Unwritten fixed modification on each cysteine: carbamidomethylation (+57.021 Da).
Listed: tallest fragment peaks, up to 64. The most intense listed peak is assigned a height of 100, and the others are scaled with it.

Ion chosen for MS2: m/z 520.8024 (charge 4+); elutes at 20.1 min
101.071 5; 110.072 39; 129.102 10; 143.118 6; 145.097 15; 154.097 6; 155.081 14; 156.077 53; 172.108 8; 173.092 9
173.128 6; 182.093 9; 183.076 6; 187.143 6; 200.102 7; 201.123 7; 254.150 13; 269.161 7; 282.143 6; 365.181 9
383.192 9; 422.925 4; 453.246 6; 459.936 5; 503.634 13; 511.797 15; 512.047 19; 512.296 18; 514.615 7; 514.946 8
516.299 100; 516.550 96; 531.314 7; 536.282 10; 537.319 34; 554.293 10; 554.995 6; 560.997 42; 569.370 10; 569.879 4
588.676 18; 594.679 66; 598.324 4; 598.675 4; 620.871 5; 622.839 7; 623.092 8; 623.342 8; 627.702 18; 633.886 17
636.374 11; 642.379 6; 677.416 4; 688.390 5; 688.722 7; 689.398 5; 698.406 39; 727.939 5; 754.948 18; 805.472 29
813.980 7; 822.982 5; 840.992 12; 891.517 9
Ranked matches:
- QAVTATLEEKRKEKAKIH [99%]
Mods: none
Chemical formula: C90H158N28O28
Calculated mass: 2079.1800 Da
Observed mass: 2079.180 Da
Cleavage: one end was not made by the enzyme
Order not shown by the fragments: Q1-A2, R11-K16
Fragment ions: a1 101.07; immonium H 110.07; int. TA-CO 145.10; int. TA-H2O 155.08; y1 156.08; a2 172.11; int. TA 173.09; int. VT-CO 173.13; b2-H2O 182.09; b2-NH3 183.08; b2 200.10; int. VT 201.12; y2 269.16; b3-NH3 282.14; b4-NH3 383.19; y10 3+ 422.93; b5-H2O 453.25; y12 3+ 503.63; parent-H2O 4+ 516.30; parent-NH3 4+ 516.55; b10 2+ 536.28; y13 3+ 537.32; b6-H2O 554.29; y14 3+ 561.00; y9 2+ 569.37; y15 3+ 594.68; y16 3+ 627.70; y10 2+ 633.89; b17 3+ 642.38; y11-H2O 2+ 689.40; y11 2+ 698.41; y12 2+ 754.95; y13 2+ 805.47; y14 2+ 840.99; y15 2+ 891.52

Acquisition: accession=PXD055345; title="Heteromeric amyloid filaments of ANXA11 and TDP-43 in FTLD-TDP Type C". Organism of origin: Homo sapiens. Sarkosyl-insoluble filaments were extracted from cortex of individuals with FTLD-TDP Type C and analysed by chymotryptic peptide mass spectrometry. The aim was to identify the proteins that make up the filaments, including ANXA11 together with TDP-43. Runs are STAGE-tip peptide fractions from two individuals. Sample details: material: prefrontal cortex, sarkosyl-insoluble filament extract; clinical group: FTLD-TDP type C; extract: sarkosyl-insoluble, chymotrypsin digest; fraction: 3. Cleaved with chymotrypsin. Which instrument and fragmentation? Q Exactive Plus and HCD.